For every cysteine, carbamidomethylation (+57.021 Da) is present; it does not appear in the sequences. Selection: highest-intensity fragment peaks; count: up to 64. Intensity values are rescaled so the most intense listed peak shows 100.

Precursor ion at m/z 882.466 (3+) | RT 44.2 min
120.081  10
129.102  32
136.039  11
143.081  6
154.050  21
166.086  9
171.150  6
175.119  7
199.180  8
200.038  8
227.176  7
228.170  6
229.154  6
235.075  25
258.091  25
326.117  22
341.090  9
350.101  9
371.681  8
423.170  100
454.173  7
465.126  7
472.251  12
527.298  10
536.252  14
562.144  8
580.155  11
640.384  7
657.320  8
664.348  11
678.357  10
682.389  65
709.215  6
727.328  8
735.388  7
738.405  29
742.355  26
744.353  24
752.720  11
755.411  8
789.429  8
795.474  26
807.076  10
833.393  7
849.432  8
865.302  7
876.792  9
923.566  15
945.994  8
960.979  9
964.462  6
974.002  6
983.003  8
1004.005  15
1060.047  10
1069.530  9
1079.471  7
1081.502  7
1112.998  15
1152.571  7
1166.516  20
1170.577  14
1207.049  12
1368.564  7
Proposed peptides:
1) IIYHLDGQETPY(ph)LVKLPLPAER | near certain, 99%
Modifications: phosphorylation on Y12; Calculated monoisotopic mass: 2644.3666 Da; Intensity explained: 32%; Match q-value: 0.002; Protein: Segment polarity protein dishevelled homolog DVL-3 (DVL3, Q92997); Residues: 6-27; Organism: Homo sapiens
Peak annotations: y1+ at 175.119, a2+ at 199.180, b2+ at 227.176, PY(ph)L internal at 454.173, y4+ at 472.251, b4+ at 527.298, b5+ at 640.384, y6+ at 682.389, y12++ at 738.405, y19+++ at 752.720, b6+ at 755.411, y7+ at 795.474, y20+++ at 807.076, p-NH3+++ at 876.792, y8+ at 923.566, y16++ at 945.994, y18++ at 1060.047, b9+ at 1069.530, b10-H2O+ at 1152.571, b10+ at 1170.577

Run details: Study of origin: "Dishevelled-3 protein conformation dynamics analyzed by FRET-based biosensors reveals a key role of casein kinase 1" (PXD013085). Origin (species): Homo sapiens. Recorded for this sample: strain: HEK293; material: immunoprecipitated FLAG-DVL3 gel band from cells; genotype: FLAG-DVL3 overexpression; extract: TiO2 phosphopeptide enrichment; method: nanoLC-MS/MS DDA HCD, 65 min gradient. The enzyme used for digestion was trypsin. Ions fragmented via HCD.